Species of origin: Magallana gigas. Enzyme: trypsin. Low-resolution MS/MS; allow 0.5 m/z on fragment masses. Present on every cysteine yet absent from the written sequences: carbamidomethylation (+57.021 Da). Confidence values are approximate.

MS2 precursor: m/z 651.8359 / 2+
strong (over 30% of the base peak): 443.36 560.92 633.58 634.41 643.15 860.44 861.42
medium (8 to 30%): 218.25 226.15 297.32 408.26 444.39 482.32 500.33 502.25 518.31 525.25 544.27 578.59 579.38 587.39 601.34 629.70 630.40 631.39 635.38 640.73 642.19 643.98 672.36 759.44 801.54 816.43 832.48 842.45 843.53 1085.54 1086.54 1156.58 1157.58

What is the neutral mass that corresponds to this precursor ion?
1301.657 Da, obtained as 2 × (m/z − 1.00728).

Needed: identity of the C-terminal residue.
Lysine, K.

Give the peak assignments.
643.15 parent-H2O^2
860.44 b8
443.36 y4
861.42 b8 M+1
1156.58 b11
1085.54 b10
502.25 b4
672.36 b6
842.45 b8-H2O
759.44 b7
601.34 b5
631.39 y6
1086.54 b10 M+1
1157.58 b11 M+1
226.15 b2-H2O
544.27 y5
801.54 y8
444.39 y4 M+1
218.25 y2
832.48 a8
843.53 b8-H2O M+1

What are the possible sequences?
RSEEVASTPQAK
Posterior probability: 0.99

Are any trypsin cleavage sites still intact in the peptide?
No cut occurred after R1, so the count is 1.